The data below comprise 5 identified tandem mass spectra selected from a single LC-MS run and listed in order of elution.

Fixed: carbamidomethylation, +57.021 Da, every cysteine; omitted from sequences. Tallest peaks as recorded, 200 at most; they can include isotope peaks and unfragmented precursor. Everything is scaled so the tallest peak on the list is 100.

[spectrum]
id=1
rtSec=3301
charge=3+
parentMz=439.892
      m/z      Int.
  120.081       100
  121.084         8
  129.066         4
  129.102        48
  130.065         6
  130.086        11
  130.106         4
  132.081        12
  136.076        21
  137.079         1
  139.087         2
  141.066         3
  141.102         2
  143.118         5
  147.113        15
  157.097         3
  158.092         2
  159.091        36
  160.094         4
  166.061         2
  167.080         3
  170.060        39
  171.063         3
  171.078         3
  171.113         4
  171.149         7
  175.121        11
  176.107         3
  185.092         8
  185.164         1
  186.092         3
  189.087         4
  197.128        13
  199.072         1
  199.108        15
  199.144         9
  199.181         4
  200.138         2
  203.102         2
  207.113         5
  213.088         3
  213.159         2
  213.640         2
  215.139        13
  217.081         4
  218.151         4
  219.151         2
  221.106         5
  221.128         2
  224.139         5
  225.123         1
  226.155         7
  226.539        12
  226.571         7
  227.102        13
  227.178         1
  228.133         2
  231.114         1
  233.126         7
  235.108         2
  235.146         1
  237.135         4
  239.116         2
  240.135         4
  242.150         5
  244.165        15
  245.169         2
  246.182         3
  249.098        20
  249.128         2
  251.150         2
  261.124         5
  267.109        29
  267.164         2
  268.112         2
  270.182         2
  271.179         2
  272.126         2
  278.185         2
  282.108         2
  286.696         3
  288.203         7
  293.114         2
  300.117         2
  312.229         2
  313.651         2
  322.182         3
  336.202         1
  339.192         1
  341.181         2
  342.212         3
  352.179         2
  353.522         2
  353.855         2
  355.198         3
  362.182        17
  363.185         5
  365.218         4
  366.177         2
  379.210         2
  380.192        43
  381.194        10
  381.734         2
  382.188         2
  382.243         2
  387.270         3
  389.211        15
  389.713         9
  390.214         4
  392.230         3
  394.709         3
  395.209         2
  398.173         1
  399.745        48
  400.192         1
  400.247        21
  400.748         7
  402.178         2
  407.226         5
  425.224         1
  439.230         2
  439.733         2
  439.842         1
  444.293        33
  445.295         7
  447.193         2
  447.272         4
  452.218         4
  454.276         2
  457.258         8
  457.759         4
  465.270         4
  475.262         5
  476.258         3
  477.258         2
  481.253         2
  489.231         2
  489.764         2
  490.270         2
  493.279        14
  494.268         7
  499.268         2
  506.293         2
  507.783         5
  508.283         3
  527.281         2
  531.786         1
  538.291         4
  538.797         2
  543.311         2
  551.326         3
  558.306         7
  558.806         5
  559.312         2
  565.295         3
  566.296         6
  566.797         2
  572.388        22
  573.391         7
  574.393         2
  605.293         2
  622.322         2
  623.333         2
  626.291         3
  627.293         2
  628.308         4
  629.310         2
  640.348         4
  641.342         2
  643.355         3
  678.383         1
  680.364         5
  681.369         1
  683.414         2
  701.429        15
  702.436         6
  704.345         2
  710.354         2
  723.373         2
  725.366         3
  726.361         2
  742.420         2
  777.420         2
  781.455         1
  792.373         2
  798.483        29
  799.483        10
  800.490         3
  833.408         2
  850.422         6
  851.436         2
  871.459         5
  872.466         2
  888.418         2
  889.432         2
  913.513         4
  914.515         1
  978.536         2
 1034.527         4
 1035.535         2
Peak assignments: y1 +K = 147.113; y2 +P = 244.165; y3 +Y = 407.226; y4 +V = 506.293; y5 +H = 643.355; y5^2 = 322.182; y6 +V = 742.420; y7 +E = 871.459; y8 +Y = 1034.527; y9^2 +P = 566.296; y1-H2O = 129.102; y1-NH3 = 130.086; y2-H2O = 226.155; imm. Y = 136.076; imm. W = 159.091; y1-H2O isotope = 130.106; imm. Y isotope = 137.079; imm. W isotope = 160.094; y2 isotope = 245.169; y9^2 isotope = 566.797; y7 isotope = 872.466; y8 isotope = 1035.535
Call: WPYEVHVYPK (prob. 0.90)
Explained intensity: 16% | Protein: Galactose-1-phosphate uridylyltransferase (Ferpe_0845, H9UBR8) | Protein's organism: Fervidobacterium pennivorans | Neutral mass: 1316.654 Da

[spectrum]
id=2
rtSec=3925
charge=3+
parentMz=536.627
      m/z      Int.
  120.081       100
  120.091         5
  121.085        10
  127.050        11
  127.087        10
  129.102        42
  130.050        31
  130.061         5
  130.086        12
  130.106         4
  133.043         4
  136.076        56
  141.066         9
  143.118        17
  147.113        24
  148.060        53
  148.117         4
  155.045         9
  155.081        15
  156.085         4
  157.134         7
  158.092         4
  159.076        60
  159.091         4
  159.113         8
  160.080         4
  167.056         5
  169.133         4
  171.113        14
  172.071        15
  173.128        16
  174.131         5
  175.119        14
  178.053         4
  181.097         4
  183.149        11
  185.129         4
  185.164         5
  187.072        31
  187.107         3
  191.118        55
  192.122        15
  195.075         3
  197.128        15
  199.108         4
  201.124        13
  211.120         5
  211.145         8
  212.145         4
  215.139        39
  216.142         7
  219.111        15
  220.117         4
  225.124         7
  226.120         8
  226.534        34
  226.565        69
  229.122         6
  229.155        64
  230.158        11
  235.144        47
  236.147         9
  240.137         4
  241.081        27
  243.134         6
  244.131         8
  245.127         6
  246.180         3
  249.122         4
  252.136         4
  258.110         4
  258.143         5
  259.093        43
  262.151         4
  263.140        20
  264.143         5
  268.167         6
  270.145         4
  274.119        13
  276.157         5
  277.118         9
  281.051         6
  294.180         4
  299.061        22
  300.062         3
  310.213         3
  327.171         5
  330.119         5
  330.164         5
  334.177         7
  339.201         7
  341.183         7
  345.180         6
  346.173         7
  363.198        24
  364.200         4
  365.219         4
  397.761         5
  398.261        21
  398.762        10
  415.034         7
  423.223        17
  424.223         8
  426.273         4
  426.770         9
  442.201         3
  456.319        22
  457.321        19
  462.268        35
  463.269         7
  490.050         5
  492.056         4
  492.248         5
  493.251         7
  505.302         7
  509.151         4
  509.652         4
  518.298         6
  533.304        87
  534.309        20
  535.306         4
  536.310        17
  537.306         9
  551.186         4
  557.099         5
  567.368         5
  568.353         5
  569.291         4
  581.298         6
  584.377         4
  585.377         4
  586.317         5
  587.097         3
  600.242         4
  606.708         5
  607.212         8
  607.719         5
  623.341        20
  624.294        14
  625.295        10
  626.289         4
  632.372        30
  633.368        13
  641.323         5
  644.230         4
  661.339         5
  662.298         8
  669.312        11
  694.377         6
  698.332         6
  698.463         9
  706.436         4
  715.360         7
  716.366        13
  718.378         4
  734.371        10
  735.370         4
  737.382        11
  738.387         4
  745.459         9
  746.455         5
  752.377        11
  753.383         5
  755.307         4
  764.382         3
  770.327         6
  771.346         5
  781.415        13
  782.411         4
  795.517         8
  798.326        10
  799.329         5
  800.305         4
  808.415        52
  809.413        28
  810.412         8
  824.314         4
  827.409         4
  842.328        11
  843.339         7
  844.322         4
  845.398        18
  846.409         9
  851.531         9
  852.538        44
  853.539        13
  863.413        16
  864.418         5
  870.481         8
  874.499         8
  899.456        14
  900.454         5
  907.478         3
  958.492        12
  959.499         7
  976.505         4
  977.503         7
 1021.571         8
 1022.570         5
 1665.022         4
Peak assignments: y1 +R = 175.119; y2 +S = 262.151; y3 +T = 363.198; y4 +V = 462.268; y5 +A = 533.304; y6 +V = 632.372; y7 +I = 745.459; y8 +E = 874.499; y9 +F = 1021.571; b2 +EL = 243.134; b6 = 734.371; b7 +E = 863.413; b8 +I = 976.505; b11^2 +VAV = 623.341; y1-NH3 = 158.092; y2-NH3 = 245.127; y3-NH3 = 346.173; b2-H2O = 225.124; b5-H2O = 569.291; b6-H2O = 716.366; b7-H2O = 845.398; b8-H2O = 958.492; a2 = 215.139; int LTD = 330.164; int TDKF = 492.248; int KFEI = 518.298; imm. F = 120.081; imm. F isotope = 121.085; a2 isotope = 216.142; y3 isotope = 364.200; y4 isotope = 463.269; y5 isotope = 534.309; b6 isotope = 735.370; y7 isotope = 746.455; b7 isotope = 864.418; b8-H2O isotope = 959.499; y9 isotope = 1022.570
Call: ELTDKFEIVAVTSR (prob. 0.99)
Explained intensity: 24% | Protein: Dehydrogenase (Ferpe_0297, H9UA95) | Protein's organism: Fervidobacterium pennivorans | Neutral mass: 1606.859 Da
Probably mixed in: GNFESIFEK [z=2] - y1 = 147.113; b2 = 172.071; y2 = 276.157; y3 = 423.223; y4 = 536.310; y6 = 752.377; y7 = 899.456

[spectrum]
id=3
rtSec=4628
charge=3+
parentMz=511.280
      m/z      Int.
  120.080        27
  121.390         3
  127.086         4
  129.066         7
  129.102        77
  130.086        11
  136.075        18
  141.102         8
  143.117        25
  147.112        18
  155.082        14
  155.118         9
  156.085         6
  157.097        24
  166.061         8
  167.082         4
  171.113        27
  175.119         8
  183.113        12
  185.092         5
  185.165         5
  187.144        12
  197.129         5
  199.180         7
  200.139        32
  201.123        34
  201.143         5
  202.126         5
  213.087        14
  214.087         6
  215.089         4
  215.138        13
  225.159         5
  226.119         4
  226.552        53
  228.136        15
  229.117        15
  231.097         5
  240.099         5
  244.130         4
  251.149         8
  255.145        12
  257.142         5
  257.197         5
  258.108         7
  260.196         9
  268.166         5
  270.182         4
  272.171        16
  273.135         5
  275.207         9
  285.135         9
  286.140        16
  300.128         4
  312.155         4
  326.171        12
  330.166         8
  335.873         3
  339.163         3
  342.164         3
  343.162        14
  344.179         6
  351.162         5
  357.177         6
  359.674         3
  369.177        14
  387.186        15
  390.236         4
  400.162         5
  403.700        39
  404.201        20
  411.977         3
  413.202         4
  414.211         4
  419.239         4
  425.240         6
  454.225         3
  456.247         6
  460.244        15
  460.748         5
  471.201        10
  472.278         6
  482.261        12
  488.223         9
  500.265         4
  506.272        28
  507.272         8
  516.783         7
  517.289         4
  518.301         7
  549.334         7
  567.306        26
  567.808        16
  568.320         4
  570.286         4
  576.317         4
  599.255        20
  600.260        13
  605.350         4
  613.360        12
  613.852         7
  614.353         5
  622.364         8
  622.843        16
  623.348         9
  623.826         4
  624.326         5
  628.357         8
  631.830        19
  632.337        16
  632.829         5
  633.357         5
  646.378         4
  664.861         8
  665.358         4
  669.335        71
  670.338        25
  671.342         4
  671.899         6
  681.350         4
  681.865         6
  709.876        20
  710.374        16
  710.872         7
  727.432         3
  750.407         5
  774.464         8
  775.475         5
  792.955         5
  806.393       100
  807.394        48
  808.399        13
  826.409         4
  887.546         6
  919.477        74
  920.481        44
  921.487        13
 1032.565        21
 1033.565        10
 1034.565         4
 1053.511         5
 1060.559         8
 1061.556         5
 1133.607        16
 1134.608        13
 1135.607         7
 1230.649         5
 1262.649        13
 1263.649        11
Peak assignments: y1 +R = 175.119; y2 +P = 272.171; y3 +F = 419.239; y4 +S = 506.272; y5 +Y = 669.335; y6 +H = 806.393; y6^2 = 403.700; y7 +I = 919.477; y7^2 = 460.244; y8 +I = 1032.565; y8^2 = 516.783; y9 +T = 1133.607; y9^2 = 567.306; y10 +E = 1262.649; y10^2 = 631.830; y12^2 +GV = 709.876; b2 +LG = 171.113; b3 +V = 270.182; b5 +ET = 500.265; b6 +I = 613.360; y2-NH3 = 255.145; y5-H2O^2 = 326.171; b5-H2O = 482.261; a2 = 143.117; a5 = 472.278; int GV-CO = 129.102; int GV = 157.097; int TI-CO = 187.144; int TI-H2O = 197.129; int VE-CO = 201.123; int ET-H2O = 213.087; int TI = 215.138; int VE = 229.117; int ET = 231.097; int IH = 251.149; int GVE = 286.140; int VET-H2O = 312.155; int VET = 330.166; int ETI = 344.179; int GVET = 387.186; int IHY = 414.211; imm. F = 120.080; imm. Y = 136.075; int VE-CO isotope = 202.126; y6^2 isotope = 404.201; y7^2 isotope = 460.748; y4 isotope = 507.272; y8^2 isotope = 517.289; y9^2 isotope = 567.808; y10^2 isotope = 632.337; y5 isotope = 670.338; y5 2nd isotope = 671.342; y12^2 isotope = 710.374; y12^2 2nd isotope = 710.872; y6 isotope = 807.394; y6 2nd isotope = 808.399; y7 isotope = 920.481; y7 2nd isotope = 921.487; y8 isotope = 1033.565; y8 2nd isotope = 1034.565; y9 isotope = 1134.608; y9 2nd isotope = 1135.607; y10 isotope = 1263.649
Call: LGVETIIHYSFPR (prob. 0.99)
Explained intensity: 65% | Protein: DUF3798 domain-containing protein (Ferpe_1690, H9UE05) | Protein's organism: Fervidobacterium pennivorans | Neutral mass: 1530.818 Da

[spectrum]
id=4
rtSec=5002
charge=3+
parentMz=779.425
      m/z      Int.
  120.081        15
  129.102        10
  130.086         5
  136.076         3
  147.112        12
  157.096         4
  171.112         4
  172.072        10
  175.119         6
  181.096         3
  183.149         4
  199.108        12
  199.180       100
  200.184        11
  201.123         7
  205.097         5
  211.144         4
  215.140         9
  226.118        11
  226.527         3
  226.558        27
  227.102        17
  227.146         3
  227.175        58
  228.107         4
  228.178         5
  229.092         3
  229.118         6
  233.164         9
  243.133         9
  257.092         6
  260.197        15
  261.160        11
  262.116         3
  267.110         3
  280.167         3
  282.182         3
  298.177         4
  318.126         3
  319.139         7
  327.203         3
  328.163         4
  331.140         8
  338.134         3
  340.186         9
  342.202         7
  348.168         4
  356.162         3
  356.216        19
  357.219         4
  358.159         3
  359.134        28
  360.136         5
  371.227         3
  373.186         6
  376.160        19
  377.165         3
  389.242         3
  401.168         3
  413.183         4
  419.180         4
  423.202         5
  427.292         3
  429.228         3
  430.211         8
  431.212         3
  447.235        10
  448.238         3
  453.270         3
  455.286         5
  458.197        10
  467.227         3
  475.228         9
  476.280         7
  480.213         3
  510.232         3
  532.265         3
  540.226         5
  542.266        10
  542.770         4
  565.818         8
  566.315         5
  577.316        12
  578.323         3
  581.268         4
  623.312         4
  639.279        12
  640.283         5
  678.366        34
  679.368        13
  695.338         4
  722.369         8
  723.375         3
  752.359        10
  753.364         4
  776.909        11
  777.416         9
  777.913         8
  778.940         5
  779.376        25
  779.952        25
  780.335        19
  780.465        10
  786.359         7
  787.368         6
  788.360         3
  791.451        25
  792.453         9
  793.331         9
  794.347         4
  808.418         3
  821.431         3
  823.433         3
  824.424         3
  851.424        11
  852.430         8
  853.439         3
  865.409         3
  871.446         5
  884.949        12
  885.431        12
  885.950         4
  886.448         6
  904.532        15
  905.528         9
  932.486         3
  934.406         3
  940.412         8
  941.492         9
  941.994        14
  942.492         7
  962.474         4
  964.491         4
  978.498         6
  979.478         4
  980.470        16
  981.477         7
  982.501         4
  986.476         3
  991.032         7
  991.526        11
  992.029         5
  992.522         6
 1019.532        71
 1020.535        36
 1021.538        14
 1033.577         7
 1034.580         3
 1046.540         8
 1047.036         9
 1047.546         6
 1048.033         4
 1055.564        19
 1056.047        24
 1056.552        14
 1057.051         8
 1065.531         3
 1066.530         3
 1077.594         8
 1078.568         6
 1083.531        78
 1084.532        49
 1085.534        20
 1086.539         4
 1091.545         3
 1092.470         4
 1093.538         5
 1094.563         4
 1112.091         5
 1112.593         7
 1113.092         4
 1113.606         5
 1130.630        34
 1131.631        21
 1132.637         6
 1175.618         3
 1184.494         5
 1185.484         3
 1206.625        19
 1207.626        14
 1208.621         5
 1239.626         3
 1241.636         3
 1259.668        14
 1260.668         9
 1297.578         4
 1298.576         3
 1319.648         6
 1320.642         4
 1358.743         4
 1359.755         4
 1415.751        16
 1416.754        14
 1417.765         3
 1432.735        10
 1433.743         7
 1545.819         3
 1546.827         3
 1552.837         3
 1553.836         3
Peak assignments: y1 +K = 147.112; y2 +I = 260.197; y3 +E = 389.242; y5 +TS = 577.316; y6 +T = 678.366; y7 +I = 791.451; y8 +L = 904.532; y9 +E = 1033.577; y10 +P = 1130.630; y10^2 = 565.818; y11 +E = 1259.668; y12 +V = 1358.743; y13 +G = 1415.751; y14 +H = 1552.837; y14^2 = 776.909; y16^2 +SE = 884.949; y17^2 +L = 941.492; y18^2 +V = 991.032; y20^2 +LE = 1112.091; b2 +LL = 227.175; b3 +E = 356.216; b4 +V = 455.286; b10 = 1077.594; b11 +E = 1206.625; b13 +PE = 1432.735; b14 +L = 1545.819; y1-H2O = 129.102; y1-NH3 = 130.086; y3-H2O = 371.227; y17-H2O^2 = 932.486; y18-NH3^2 = 982.501; y19-H2O^2 = 1046.540; a2 = 199.180; a4 = 427.292; int GV = 157.096; int EP-CO = 199.108; int LS = 201.123; int IT = 215.140; int EP = 227.102; int EV = 229.118; int LE = 243.133; int EH = 267.110; int PEL = 340.186; int LEV = 342.202; int TTSE = 419.180; int TSEI = 431.212; int PELI = 453.270; int LSEH = 467.227; a2 isotope = 200.184; int EP isotope = 228.107; b2 isotope = 228.178; b3 isotope = 357.219; y10^2 isotope = 566.315; y5 isotope = 578.323; y6 isotope = 679.368; y14^2 isotope = 777.416; y14^2 2nd isotope = 777.913; y7 isotope = 792.453; y8 isotope = 905.528; y17^2 isotope = 941.994; y17^2 2nd isotope = 942.492; y18^2 isotope = 991.526; y18^2 2nd isotope = 992.029; y18^2 3rd isotope = 992.522; y9 isotope = 1034.580; y19-H2O^2 isotope = 1047.036; y19-H2O^2 2nd isotope = 1047.546; y20^2 isotope = 1112.593; y20^2 2nd isotope = 1113.092; y10 isotope = 1131.631; y10 2nd isotope = 1132.637; b11 isotope = 1207.626; b11 2nd isotope = 1208.621; y11 isotope = 1260.668; y12 isotope = 1359.755; y13 isotope = 1416.754; y13 2nd isotope = 1417.765; b13 isotope = 1433.743; b14 isotope = 1546.827; y14 isotope = 1553.836
Call: LLEVLSEHGVEPELITTSEIK (prob. 0.99)
Explained intensity: 45% | Protein: Aspartokinase (Ferpe_0314, H9UAB2) | Protein's organism: Fervidobacterium pennivorans | Neutral mass: 2335.253 Da
Probably mixed in: GNFGVPTVFVSM[Oxidation]MR [z=2] - b2 = 172.072; y1 = 175.119; b3 = 319.139; b4 = 376.160; b5 = 475.228; y4 = 540.226; y6 = 786.359; y7 = 885.431; y8 = 986.476; y9 = 1083.531; y11 = 1239.626

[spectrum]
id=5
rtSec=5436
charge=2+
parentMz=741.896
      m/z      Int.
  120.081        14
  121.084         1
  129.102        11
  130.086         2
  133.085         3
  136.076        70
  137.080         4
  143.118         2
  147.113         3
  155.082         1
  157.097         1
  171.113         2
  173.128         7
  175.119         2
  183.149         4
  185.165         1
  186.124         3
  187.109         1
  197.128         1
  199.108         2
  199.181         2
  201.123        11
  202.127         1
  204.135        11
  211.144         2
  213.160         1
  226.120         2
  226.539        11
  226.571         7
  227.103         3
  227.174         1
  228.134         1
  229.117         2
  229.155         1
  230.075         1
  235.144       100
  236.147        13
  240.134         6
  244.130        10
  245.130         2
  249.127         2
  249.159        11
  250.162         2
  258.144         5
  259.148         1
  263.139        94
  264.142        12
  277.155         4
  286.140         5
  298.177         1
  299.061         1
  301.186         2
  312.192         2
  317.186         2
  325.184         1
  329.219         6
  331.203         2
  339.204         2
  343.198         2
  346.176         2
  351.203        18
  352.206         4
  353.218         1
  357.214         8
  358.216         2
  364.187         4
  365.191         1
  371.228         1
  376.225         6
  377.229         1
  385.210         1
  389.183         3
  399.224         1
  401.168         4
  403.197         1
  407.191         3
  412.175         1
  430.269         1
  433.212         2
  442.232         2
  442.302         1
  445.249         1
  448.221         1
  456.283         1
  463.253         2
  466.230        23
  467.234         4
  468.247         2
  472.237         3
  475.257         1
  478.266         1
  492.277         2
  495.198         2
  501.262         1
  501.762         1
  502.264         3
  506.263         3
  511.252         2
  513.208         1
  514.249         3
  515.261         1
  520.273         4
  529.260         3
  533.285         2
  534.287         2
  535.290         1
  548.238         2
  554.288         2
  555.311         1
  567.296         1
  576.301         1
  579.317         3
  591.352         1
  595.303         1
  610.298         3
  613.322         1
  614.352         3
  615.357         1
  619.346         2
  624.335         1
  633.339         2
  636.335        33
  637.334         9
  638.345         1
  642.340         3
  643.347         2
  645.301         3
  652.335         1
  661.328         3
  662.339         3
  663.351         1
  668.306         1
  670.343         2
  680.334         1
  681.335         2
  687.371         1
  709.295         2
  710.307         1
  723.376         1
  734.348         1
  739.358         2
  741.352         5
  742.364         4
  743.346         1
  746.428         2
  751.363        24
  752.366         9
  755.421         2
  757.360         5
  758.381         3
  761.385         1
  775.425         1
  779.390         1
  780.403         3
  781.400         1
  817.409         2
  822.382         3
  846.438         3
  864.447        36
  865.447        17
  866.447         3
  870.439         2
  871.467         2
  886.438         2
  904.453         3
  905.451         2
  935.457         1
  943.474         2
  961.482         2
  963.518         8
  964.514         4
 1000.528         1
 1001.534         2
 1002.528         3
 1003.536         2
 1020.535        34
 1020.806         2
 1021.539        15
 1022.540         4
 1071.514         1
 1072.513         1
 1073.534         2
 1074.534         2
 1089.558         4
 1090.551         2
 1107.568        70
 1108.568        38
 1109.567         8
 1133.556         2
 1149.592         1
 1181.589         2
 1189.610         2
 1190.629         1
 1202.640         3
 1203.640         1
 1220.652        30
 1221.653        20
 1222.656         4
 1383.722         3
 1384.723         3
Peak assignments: y1 +K = 147.113; y2 +G = 204.135; y3 +F = 351.203; y4 +D = 466.230; y5 +I = 579.317; y6 +G = 636.335; y7 +D = 751.363; y8 +L = 864.447; y9 +V = 963.518; y10 +G = 1020.535; y11 +S = 1107.568; y11^2 = 554.288; y12 +I = 1220.652; y13 +Y = 1383.722; b2 +VY = 263.139; b3 +I = 376.225; b4 +S = 463.253; b5 +G = 520.273; b6 +V = 619.346; y1-H2O = 129.102; y1-NH3 = 130.086; y2-H2O = 186.124; y2-NH3 = 187.109; y4-H2O = 448.221; y8-H2O = 846.438; y10-H2O = 1002.528; y11-H2O = 1089.558; y12-H2O = 1202.640; b4-H2O = 445.249; b5-H2O = 502.264; a2 = 235.144; a6 = 591.352; int GI-CO = 143.118; int GV = 157.097; int GI = 171.113; int IS-CO = 173.128; int VL-CO = 185.165; int IS = 201.123; int VL = 213.160; int SGV-H2O = 226.120; int LD = 229.117; int ISG-H2O = 240.134; int SGV = 244.130; int YI-CO = 249.159; int ISG = 258.144; int YI = 277.155; int LDG = 286.140; int YIS-H2O = 346.176; int ISGV = 357.214; int YIS = 364.187; int GVLD = 385.210; int LDGI = 399.224; int DGID = 401.168; imm. F = 120.081; imm. Y = 136.076; imm. F isotope = 121.084; imm. Y isotope = 137.080; int IS isotope = 202.127; a2 isotope = 236.147; int SGV isotope = 245.130; int YI-CO isotope = 250.162; int ISG isotope = 259.148; b2 isotope = 264.142; y3 isotope = 352.206; int ISGV isotope = 358.216; int YIS isotope = 365.191; b3 isotope = 377.229; y4 isotope = 467.234; y6 isotope = 637.334; y7 isotope = 752.366; y8 isotope = 865.447; y8 2nd isotope = 866.447; y9 isotope = 964.514; y10-H2O isotope = 1003.536; y10 isotope = 1021.539; y10 2nd isotope = 1022.540; y11 isotope = 1108.568; y11 2nd isotope = 1109.567; y12-H2O isotope = 1203.640; y12 isotope = 1221.653; y12 2nd isotope = 1222.656; y13 isotope = 1384.723
Call: VYISGVLDGIDFGK (prob. 0.99)
Explained intensity: 79% | Protein: 2,3,4,5-tetrahydropyridine-2,6-dicarboxylate N-acetyltransferase (dapH, H9UAB1) | Protein's organism: Fervidobacterium pennivorans | Neutral mass: 1481.777 Da

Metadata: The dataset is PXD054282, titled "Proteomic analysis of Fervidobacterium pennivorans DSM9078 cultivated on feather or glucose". Sample species: Fervidobacterium pennivorans DSM 9078. The study asks which enzymes the thermophilic anaerobe Fervidobacterium pennivorans DSM 9078 uses to degrade chicken feather keratin. Cells were grown with feather or glucose as the sole carbon source, and both the cellular proteome and the exoproteome were analysed by label-free shotgun proteomics. Recorded for this sample: strain: DSM 9078; genome: CP003260. The sample was digested using trypsin. Mass spectrometer used: Orbitrap Exploris 480.